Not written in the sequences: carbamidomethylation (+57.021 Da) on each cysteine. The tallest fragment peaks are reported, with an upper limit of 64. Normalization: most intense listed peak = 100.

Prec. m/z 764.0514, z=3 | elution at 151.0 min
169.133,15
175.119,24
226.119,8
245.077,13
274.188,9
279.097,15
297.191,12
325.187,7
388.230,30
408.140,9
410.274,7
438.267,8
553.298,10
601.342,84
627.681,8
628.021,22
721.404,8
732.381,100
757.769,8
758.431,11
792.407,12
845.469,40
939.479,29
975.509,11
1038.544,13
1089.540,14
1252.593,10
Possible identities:
  AGPVLDSGIEVYDELMNVNVR [confident]
Chemical formula: C99H160N26O34S
Error: +0.6 ppm
Matched intensity: 82%
Measured neutral mass: 2289.132 Da
Residues the ladder does not order: A1-P3, S7-E10, D13-E14, N17-V18
Peak labels:
y1	175.119
y2	274.188
y3	388.230
y5	601.342
y6	732.381
y7	845.469
y9	1089.540
y10	1252.593
b3	226.119
b4	325.187
b5	438.267
b6	553.298
b10	939.479
b11	1038.544
a4	297.191
a5	410.274
int. DE	245.077
int. YD	279.097
int. YDE	408.140

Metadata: The sample material stems from Caenorhabditis elegans. Proteolysis was carried out with trypsin. The instrument was Q Exactive HF, and the fragmentation method was HCD.